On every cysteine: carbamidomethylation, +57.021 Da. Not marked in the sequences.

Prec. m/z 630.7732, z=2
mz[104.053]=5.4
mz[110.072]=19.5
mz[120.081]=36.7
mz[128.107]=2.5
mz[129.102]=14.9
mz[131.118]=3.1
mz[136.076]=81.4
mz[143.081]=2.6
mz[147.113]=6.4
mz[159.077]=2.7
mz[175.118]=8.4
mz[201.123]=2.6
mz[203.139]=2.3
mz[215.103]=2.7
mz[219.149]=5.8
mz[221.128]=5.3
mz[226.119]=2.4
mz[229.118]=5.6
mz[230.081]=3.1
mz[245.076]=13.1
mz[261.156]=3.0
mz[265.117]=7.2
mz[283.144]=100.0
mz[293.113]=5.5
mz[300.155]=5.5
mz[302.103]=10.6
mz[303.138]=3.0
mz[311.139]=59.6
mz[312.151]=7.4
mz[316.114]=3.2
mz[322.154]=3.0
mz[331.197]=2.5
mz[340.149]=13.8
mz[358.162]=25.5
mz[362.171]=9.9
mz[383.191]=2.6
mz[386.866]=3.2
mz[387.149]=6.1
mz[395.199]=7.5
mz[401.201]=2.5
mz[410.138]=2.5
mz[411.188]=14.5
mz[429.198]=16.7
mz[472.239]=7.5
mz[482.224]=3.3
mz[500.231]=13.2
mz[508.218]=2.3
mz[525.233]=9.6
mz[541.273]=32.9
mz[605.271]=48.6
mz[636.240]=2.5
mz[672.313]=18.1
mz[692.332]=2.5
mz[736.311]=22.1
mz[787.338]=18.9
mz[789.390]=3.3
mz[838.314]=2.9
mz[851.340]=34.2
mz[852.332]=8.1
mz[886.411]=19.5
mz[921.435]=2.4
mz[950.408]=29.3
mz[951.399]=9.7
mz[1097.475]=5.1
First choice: YFVDMPGEM[Oxidation]R [99%]
Modifications: oxidation on M9
Molecular formula: C55H81N13O17S2
Calculated monoisotopic mass: 1259.5315 Da
Mass error: +0.3 ppm
Cleavages seen: 8 of 9
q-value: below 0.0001
Measured neutral mass: 1259.532 Da
Stretches of unproven order: G7-E8
Assignments:
283.144 → a2
136.076 → Y immonium
311.139 → b2
605.271 → y5
120.081 → F immonium
851.340 → y7
541.273 → y5-CH4SO
950.408 → y8
736.311 → y6
886.411 → y8-CH4SO
787.338 → y7-CH4SO
672.313 → y6-CH4SO
362.171 → int. FVD
525.233 → b4
175.118 → y1
104.053 → M immonium
1097.475 → y9
303.138 → y5++
322.154 → y2
215.103 → int. VD
508.218 → y4

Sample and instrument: The sample is from Arabidopsis thaliana. Sample details: strain: Columbia-0; genotype: wild type. The enzyme used for digestion was trypsin. Fragmentation was carried out by HCD, with Q Exactive HF as the instrument.